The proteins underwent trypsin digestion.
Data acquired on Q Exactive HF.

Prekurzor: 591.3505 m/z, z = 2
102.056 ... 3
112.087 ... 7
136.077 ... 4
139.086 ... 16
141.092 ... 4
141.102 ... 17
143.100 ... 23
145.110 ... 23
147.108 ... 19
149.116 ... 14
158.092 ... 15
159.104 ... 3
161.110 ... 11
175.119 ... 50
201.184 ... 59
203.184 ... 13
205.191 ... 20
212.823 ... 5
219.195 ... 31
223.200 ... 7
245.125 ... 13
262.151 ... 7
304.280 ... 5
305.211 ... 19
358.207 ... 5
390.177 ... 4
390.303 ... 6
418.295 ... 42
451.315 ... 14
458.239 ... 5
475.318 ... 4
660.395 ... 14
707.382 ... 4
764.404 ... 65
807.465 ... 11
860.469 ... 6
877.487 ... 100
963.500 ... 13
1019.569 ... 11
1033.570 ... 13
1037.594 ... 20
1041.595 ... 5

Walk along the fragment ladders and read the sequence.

The precursor appears at m/z 591.3505 with charge 2+; its neutral mass is 1180.686 Da.

y ladder, starting at 19.018 for water plus a proton, read from the C-terminus:
y1 175.119: +156.101 = R
y2 262.151: +87.032 = S
y ion 707.382: +445.231 = a gap, not read here
y ion 764.404: +57.022 = G
The gap from the last y ion to the whole peptide (MH+) is 417.29, which corresponds to L/I with the terminal +304.21

Start at 1.007 (a proton) and follow the b series from the N-terminus:
b1 418.295: +417.288 = L/I with the terminal +304.21
b2 475.318: +57.023 = G
b4 660.395: +185.077 = a mass that would fit A + N, or G + Q
b5 807.465: +147.070 = F
Last b -> MH+ - H2O (whole peptide): 356.22 = a gap, not read here

Across the two ladders, b 807.465 to the complement of y 262.151: 113.08 = L/I

What the steps support is [iTRAQ8plex]-LG(185.077 Da)FLSR; they leave the rest open. Any L could be I.

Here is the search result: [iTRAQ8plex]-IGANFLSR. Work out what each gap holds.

185.077 = AN (calculated 185.080)
Its calculated mass is 1180.687 Da, and the precursor gives 1180.686.

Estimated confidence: 99%
Annotated peaks:
- 112.087: imm R-NH3
- 158.092: y1-NH3+
- 175.119: y1+
- 245.125: y2-NH3+
- 262.151: y2+
- 305.211: intact tag
- 358.207: y3-NH3+
- 390.177: int. GANF
- 390.303: a1+
- 418.295: b1+
- 475.318: b2+
- 660.395: b4+
- 707.382: y6+
- 764.404: y7+
- 807.465: b5+